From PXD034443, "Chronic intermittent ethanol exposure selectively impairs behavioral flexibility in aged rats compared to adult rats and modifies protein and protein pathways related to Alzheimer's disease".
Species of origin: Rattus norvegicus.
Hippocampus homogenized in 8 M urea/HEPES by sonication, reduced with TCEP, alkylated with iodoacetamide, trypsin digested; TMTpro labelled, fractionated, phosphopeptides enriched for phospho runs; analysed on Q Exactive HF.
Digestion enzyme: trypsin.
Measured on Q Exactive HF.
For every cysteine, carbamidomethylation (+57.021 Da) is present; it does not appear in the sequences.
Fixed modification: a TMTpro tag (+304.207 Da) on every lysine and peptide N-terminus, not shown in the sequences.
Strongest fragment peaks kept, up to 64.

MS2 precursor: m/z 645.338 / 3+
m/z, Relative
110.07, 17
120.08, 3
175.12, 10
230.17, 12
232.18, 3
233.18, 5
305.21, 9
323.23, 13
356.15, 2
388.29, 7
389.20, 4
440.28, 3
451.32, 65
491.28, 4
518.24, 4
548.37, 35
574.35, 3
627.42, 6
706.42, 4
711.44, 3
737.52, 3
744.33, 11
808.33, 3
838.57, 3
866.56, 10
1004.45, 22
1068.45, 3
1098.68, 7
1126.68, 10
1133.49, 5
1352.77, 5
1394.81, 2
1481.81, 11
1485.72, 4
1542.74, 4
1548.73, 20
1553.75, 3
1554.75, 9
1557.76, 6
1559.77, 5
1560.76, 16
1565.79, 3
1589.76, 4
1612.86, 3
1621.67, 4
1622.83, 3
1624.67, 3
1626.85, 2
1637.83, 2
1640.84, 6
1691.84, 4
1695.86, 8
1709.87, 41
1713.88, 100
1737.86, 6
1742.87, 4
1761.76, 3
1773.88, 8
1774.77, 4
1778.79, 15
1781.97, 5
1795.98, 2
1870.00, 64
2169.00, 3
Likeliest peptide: KEPYPEEMM[+15.9949]R (confidence 60%); alternatively KEPYPEEM[+15.9949]MR (confidence 30%)
Positional isomers that this scan does not fully resolve.
From protein: Tight junction protein ZO-1 (Tjp1, A0A0G2K2P5)
Peak labels under the best match:
ion	m/z
y1+	175.12
tag ion	305.21
y5++	356.15
y3-CH4SO+	389.20
y4-CH4SO+	518.24
b1+	737.52
y6-CH4SO+	744.33
y6+	808.33
a2+	838.57
b2+	866.56
y8-CH4SO+	1004.45
y8+	1068.45
a4+	1098.68
b4+	1126.68
y9-CH4SO+	1133.49
b6+	1352.77
b7+	1481.81
b8+	1612.86
b9-NH3+	1742.87